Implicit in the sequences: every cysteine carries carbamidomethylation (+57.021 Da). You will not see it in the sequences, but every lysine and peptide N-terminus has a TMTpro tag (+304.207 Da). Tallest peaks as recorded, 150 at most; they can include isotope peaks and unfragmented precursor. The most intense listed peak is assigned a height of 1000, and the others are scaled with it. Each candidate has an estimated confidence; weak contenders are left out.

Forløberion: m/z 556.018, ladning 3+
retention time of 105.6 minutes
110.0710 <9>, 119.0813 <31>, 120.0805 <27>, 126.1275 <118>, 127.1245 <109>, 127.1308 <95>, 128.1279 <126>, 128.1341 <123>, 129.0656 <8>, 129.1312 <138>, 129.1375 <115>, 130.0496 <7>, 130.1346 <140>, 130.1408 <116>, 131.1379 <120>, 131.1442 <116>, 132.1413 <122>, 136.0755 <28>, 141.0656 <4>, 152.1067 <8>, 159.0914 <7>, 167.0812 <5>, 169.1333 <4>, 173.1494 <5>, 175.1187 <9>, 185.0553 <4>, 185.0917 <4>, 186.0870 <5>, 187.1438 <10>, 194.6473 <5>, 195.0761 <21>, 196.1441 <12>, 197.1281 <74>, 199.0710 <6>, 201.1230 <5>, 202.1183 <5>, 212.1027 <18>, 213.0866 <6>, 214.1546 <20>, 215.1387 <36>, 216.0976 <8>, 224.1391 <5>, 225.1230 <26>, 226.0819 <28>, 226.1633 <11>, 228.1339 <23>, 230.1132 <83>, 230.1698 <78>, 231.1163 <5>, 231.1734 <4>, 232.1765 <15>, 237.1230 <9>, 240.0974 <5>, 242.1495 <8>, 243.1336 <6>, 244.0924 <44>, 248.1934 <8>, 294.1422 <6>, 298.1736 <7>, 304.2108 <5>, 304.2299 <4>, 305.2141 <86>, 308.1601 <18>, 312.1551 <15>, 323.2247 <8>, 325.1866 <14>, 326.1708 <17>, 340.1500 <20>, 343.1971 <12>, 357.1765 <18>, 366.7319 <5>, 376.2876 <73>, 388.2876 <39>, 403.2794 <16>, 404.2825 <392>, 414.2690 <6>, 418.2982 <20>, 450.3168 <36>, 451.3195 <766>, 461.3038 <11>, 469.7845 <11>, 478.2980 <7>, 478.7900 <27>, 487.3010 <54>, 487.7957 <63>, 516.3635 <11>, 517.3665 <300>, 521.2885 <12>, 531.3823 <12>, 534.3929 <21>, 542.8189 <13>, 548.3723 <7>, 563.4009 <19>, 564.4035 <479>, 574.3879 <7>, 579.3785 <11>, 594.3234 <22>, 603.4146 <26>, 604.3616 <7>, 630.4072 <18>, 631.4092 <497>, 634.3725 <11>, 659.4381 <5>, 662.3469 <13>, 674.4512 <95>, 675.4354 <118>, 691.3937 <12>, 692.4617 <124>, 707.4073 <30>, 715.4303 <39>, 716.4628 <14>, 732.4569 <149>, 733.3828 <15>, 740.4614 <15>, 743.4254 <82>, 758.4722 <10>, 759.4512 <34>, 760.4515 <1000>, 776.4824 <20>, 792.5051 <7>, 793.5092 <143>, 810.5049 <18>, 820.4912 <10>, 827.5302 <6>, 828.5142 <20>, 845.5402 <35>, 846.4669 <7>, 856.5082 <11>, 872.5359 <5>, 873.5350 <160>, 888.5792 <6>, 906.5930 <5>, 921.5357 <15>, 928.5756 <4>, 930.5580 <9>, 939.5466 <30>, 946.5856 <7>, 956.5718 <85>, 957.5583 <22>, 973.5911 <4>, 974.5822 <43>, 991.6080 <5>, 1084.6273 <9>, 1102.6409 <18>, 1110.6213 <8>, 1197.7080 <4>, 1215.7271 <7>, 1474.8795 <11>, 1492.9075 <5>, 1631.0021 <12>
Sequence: VLNELTQLK [99%]
Elemental formula: C63[13C]14H134N14[15N]4O21 | Calculated mass: 1665.0322 Da | Explained intensity: 84% | Bond coverage: 8 of 8 | Protein: Ankycorbin (Rai14, Q9EP71) | Location: 708-716 | Organism: Mus musculus | Order taken from the database: none
Fragment matches: 451.3195 [y1], 226.1633 [y1++], 564.4035 [y2], 692.4617 [y3], 793.5092 [y4], 906.5930 [y5], 404.2825 [b1], 517.3665 [b2], 631.4092 [b3], 760.4515 [b4], 873.5350 [b5], 974.5822 [b6], 1102.6409 [b7], 1215.7271 [b8], 674.4512 [y3-H2O], 675.4354 [y3-NH3], 776.4824 [y4-NH3], 888.5792 [y5-H2O], 743.4254 [b4-NH3], 856.5082 [b5-NH3], 956.5718 [b6-H2O], 957.5583 [b6-NH3], 1084.6273 [b7-H2O], 1197.7080 [b8-H2O], 376.2876 [a1], 603.4146 [a3], 732.4569 [a4], 845.5402 [a5], 946.5856 [a6], 187.1438 [int LT-CO], 197.1281 [int LT-H2O], 202.1183 [int TQ-CO], 212.1027 [int TQ-H2O], 214.1546 [int QL-CO], 215.1387 [int LT], 216.0976 [int NE-CO], 225.1230 [int EL-H2O], 226.0819 [int NE-H2O], 228.1339 [int LN], 230.1132 [int TQ], 242.1495 [int QL], 243.1336 [int EL], 244.0924 [int NE], 325.1866 [int LTQ-H2O], 343.1971 [int LTQ], 357.1765 [int LNE], 305.2141 [intact tag], 126.1275 [tag reporter], 127.1245 [tag reporter], 127.1308 [tag reporter], 128.1279 [tag reporter], 128.1341 [tag reporter], 129.1312 [tag reporter], 129.1375 [tag reporter], 130.1346 [tag reporter], 130.1408 [tag reporter], 131.1379 [tag reporter], 131.1442 [tag reporter], 132.1413 [tag reporter], 231.1163 [int TQ isotope]

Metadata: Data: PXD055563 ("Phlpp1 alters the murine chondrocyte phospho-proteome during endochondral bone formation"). The sample material stems from Mus musculus. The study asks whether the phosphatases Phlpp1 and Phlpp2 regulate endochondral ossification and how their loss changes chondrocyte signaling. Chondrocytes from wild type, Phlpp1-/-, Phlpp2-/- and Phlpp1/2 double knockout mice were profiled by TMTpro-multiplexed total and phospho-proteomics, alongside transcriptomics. The peptides come from proteins digested with trypsin. MS instrument: Orbitrap Fusion Lumos.